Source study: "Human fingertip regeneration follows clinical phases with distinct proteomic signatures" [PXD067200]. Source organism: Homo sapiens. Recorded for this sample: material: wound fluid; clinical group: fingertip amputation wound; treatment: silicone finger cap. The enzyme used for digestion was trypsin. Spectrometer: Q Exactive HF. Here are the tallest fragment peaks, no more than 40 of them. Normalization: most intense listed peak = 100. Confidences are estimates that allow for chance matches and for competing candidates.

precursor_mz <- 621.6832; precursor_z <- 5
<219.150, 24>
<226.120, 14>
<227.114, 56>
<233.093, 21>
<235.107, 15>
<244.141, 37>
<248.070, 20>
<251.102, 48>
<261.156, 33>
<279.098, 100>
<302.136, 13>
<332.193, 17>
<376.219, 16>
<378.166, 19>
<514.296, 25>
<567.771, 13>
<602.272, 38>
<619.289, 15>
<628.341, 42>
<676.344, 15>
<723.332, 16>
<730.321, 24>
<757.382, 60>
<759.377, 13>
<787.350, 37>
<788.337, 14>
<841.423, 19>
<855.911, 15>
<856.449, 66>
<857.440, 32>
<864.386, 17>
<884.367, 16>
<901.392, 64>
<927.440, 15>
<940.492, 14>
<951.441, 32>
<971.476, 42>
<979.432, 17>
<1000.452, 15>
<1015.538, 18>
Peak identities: no assignments
Call: unidentified
Measured neutral mass: 3103.380 Da